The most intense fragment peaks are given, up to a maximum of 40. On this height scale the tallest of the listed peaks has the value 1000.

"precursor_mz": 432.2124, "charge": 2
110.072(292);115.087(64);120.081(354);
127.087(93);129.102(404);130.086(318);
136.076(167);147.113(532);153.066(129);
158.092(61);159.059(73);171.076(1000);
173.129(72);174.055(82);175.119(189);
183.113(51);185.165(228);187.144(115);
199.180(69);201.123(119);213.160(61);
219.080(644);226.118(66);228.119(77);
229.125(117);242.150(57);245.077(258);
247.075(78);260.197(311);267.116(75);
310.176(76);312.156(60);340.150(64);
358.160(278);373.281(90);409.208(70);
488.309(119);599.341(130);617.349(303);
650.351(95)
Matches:
- DMEDIIK: almost certain
Error: -0.4 ppm
Intensity explained: 44%
Fragment annotation:
- y1, 147.113
- y2, 260.197
- y3, 373.281
- y4, 488.309
- y5, 617.349
- b2, 247.075
- y1-H2O, 129.102
- y1-NH3, 130.086
- y5-H2O, 599.341
- a2, 219.080
- int. EDI-H2O, 340.150
- int. EDI, 358.160

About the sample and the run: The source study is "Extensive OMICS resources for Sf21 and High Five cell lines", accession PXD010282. The study covers Spodoptera frugiperda and Trichoplusia ni. Recorded for this sample: strain: Sf21; material: cells; extract: tryptic peptides, high pH reversed-phase prefractionated; method: MaxQuant Andromeda peak list, HCD FTMS. Protein cleavage by trypsin. Peaks come from MaxQuant's processed lists, in which most multiply charged fragments are given as 1+.